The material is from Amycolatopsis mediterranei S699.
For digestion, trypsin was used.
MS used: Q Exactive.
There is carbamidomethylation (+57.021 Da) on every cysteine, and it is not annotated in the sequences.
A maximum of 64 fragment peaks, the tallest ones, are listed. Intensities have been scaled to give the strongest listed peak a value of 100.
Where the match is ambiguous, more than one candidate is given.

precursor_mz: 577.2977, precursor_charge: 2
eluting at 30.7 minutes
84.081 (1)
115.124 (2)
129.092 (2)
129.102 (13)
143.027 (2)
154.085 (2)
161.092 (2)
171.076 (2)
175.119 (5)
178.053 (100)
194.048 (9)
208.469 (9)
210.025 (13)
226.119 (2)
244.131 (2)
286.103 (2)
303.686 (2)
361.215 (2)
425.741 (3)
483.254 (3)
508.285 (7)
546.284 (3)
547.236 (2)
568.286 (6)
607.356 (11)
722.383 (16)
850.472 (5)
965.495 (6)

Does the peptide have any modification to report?
No, none to report.

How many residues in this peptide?
10 residues in total.

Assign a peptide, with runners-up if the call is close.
{"TSDKDVFSVR": "very high"}

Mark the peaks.
722.38 is y6 | 607.36 is y5 | 508.29 is y4 | 965.50 is y8 | 568.29 is parent-H2O++ | 175.12 is y1 | 850.47 is y7 | 425.74 is y7++ | 483.25 is y8++ | 547.24 is b5 | 286.10 is b3-H2O | 161.09 is a2 | 361.22 is y3 | 171.08 is b2-H2O | 84.08 is K-NH3 immonium

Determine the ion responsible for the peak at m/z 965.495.
The signal at m/z 965.495 is annotated y8: the last 8 residues (DKDVFSVR), charge 1+.

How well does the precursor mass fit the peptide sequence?
The m/z calculates to 577.2960, so the error is +2.9 ppm.

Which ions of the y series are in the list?
y1, y3, y4, y5, y6, y7 and y8.

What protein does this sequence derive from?
DNA-directed RNA polymerase subunit beta (rpoB, Q9L637), residues 187 to 196.